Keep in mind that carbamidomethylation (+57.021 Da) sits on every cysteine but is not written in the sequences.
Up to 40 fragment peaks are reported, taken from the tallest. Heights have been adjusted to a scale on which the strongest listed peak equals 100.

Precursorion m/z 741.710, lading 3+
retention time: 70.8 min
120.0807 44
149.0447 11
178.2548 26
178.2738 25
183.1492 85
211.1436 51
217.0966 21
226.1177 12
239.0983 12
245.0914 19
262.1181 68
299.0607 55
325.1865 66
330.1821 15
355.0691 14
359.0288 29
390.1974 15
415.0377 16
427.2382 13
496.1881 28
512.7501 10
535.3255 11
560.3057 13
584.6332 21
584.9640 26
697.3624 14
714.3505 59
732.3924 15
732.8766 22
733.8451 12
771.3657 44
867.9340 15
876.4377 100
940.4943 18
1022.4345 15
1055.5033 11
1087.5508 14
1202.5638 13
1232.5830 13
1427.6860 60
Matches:
#1 FNPLPLNPQDFSGVHGINEK	99%
Modifications: none; Monoisotopic mass: 2222.1120 Da; Explained intensity: 65%; Cleavages seen: 12 of 19; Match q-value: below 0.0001; Taxon: Mus musculus; Observed mass: 2222.108 Da
Peak identities:
120.0807 44 (imm(F))
149.0447 11 (unassigned)
178.2548 26 (unassigned)
178.2738 25 (unassigned)
183.1492 85 (internal-PL-28)
211.1436 51 (internal-PL)
217.0966 21 (unassigned)
226.1177 12 (internal-PQ)
239.0983 12 (unassigned)
245.0914 19 (b(2)-17)
262.1181 68 (b(2))
299.0607 55 (unassigned)
325.1865 66 (internal-NPL)
330.1821 15 (unassigned)
355.0691 14 (unassigned)
359.0288 29 (unassigned)
390.1974 15 (y(3))
415.0377 16 (unassigned)
427.2382 13 (y(8)^2)
496.1881 28 (unassigned)
512.7501 10 (unassigned)
535.3255 11 (internal-PLPLN)
560.3057 13 (y(5))
584.6332 21 (unassigned)
584.9640 26 (unassigned)
697.3624 14 (y(6))
714.3505 59 (y(13)^2)
732.3924 15 (unassigned)
732.8766 22 (unassigned)
733.8451 12 (unassigned)
771.3657 44 (y(14)^2)
867.9340 15 (y(16)-17^2)
876.4377 100 (y(16)^2)
940.4943 18 (y(9))
1022.4345 15 (unassigned)
1055.5033 11 (unassigned)
1087.5508 14 (y(10))
1202.5638 13 (y(11))
1232.5830 13 (unassigned)
1427.6860 60 (b(13))

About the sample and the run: Derived from Mus musculus. Sample conditions: material: liver; time: adult; extract: 80S ribosome (monosome) proteins. Enzymatic digestion was performed using trypsin. The instrument was Orbitrap Fusion Lumos, and the fragmentation method was HCD.